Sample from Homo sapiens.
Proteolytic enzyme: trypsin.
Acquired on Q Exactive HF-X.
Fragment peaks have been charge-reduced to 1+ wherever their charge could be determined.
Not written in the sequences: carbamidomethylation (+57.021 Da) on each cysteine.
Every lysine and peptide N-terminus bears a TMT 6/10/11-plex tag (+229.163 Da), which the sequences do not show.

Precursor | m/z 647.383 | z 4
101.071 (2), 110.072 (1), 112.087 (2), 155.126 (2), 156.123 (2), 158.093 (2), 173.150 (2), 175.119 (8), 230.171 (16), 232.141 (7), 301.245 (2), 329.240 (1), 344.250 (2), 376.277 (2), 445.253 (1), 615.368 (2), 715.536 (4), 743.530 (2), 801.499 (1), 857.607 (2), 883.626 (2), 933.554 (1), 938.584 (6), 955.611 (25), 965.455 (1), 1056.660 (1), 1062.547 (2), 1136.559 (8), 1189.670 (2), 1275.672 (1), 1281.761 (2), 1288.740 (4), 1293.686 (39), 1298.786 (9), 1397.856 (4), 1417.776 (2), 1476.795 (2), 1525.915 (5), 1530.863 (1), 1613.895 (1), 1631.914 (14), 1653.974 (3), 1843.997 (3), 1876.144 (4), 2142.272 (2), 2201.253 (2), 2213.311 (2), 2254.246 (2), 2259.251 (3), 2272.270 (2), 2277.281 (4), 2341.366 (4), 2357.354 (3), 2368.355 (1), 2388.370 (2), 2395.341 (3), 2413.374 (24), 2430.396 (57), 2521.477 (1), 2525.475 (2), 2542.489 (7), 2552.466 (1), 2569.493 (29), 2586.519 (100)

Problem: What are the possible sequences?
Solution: RKPDTIEVQQMKAQAR (prob. 99%)

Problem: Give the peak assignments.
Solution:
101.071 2 immonium Q
110.072 1 ?
112.087 2 immonium R-NH3
155.126 2 ?
156.123 2 ?
158.093 2 y1-NH3
173.150 2 ?
175.119 8 y1
230.171 16 cleaved tag
232.141 7 ?
301.245 2 ?
329.240 1 ?
344.250 2 ?
376.277 2 ?
445.253 1 y4
615.368 2 ?
715.536 4 a2
743.530 2 b2
801.499 1 ?
857.607 2 ?
883.626 2 ?
933.554 1 y6
938.584 6 b4-NH3
955.611 25 b4
965.455 1 ?
1056.660 1 b5
1062.547 2 ?
1136.559 8 ?
1189.670 2 y8
1275.672 1 ?
1281.761 2 b7-NH3
1288.740 4 y9
1293.686 39 ?
1298.786 9 b7
1397.856 4 b8
1417.776 2 y10
1476.795 2 ?
1525.915 5 b9
1530.863 1 y11
1613.895 1 y12-H2O
1631.914 14 y12
1653.974 3 b10
1843.997 3 y14
1876.144 4 ?
2142.272 2 b12
2201.253 2 y15
2213.311 2 b13
2254.246 2 ?
2259.251 3 ?
2272.270 2 ?
2277.281 4 ?
2341.366 4 b14
2357.354 3 ?
2368.355 1 ?
2388.370 2 ?
2395.341 3 ?
2413.374 24 ?
2430.396 57 ?
2521.477 1 ?
2525.475 2 ?
2542.489 7 ?
2552.466 1 ?
2569.493 29 ?
2586.519 100 prec

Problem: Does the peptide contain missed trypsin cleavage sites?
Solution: Number missed: 2, directly after R1 and K12.

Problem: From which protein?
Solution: Moesin (MSN, P26038), residues 295 to 310; it is shared, with other genes numbering 2.

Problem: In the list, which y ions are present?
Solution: y1, y4, y6, y8, y9, y10, y11, y12, y14 and y15.

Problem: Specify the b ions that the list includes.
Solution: b2, b4, b5, b7, b8, b9, b10, b12, b13 and b14.